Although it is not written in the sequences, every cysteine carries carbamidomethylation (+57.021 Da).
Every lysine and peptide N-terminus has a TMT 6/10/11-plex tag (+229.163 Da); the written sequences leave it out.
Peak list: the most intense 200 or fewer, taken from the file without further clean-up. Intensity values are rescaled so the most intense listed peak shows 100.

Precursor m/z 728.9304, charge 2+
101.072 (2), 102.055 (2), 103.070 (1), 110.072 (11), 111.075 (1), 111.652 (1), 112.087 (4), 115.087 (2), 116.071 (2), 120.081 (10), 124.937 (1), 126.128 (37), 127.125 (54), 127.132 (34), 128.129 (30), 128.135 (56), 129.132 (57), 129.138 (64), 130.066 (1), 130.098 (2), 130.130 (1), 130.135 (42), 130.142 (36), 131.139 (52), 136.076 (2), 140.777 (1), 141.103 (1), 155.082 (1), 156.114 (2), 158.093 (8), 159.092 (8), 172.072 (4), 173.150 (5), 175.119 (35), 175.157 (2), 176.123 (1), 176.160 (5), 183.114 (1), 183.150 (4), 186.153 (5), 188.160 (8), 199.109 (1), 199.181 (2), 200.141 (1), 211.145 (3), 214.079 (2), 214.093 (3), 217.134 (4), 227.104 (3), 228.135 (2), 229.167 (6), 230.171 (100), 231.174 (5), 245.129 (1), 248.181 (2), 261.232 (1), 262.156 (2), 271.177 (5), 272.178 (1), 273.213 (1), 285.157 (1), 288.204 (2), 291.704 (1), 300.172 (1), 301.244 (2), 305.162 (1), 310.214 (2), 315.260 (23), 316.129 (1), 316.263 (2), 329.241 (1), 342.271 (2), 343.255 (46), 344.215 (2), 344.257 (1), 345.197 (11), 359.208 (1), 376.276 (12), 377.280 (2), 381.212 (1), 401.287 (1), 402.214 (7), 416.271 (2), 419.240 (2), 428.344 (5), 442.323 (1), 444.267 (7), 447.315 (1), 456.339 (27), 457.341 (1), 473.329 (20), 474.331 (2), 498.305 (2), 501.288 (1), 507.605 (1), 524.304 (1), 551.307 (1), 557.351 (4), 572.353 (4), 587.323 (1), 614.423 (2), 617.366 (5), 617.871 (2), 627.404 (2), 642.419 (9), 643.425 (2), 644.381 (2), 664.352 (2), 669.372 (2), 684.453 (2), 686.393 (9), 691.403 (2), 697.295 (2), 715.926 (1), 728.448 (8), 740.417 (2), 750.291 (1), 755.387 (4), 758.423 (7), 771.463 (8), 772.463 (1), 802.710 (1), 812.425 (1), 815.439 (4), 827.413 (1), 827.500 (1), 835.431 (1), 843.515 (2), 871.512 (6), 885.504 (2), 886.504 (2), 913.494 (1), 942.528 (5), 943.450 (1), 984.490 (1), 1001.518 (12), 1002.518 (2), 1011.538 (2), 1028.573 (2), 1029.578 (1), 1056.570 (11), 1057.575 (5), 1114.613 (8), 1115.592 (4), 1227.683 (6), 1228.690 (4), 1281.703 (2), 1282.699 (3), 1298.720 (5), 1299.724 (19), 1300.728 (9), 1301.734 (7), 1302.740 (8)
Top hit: LLWENGNLLR [firm, 99%]
PTMs: only the fixed ones
Chemical formula: C64[13C]4H110N17[15N]O17
Theoretical neutral mass: 1455.8401 Da
Precursor mass error: +4.2 ppm
Bond coverage: 9 of 9
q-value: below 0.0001
Protein: Complement C3 (C3, P01027)
Location: 1311-1320
Residues whose order the peaks leave open: none
Explained peaks: 102.055 imm(E), 112.087 imm(R-NH3), 126.128 tag reporter, 127.125 tag reporter, 127.132 tag reporter, 128.129 tag reporter, 128.135 tag reporter, 129.132 tag reporter, 129.138 tag reporter, 130.130 tag reporter, 130.135 tag reporter, 130.142 tag reporter, 131.139 tag reporter, 158.093 y1-NH3, 159.092 imm(W), 175.119 y1, 176.123 y1 iso1, 230.171 cleaved tag, 231.174 cleaved tag iso1, 271.177 y2-NH3, 272.178 y2-NH3 iso1, 285.157 int GNL, 288.204 y2, 315.260 a1, 316.263 a1 iso1, 343.255 b1, 344.257 b1 iso1, 401.287 y3, 428.344 a2, 456.339 b2, 457.341 b2 iso1, 498.305 y4-NH3, 572.353 y5, 614.423 a3, 642.419 b3, 643.425 b3 iso1, 669.372 y6-NH3, 686.393 y6, 771.463 b4, 772.463 b4 iso1, 815.439 y7, 885.504 b5, 886.504 b5 iso1, 942.528 b6, 984.490 y8-NH3, 1001.518 y8, 1002.518 y8 iso1, 1028.573 a7, 1029.578 a7 iso1, 1056.570 b7, 1057.575 b7 iso1
Looks chimeric with: DVLSNLIPK, charge 2, m/z 728.96; its peaks: 376.276 y1, 444.267 b2, 473.329 y2, 557.351 b3, 644.381 b4, 758.423 b5, 871.512 b6

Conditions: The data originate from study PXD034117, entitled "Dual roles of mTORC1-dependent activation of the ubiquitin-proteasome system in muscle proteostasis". The biological material was derived from Mus musculus. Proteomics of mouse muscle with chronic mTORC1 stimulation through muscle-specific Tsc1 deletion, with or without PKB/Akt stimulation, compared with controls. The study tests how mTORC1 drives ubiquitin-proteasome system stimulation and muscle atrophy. Sample details: material: skeletal muscle. Peptides were produced with trypsin as the protease. Instrument for these spectra: Q Exactive HF.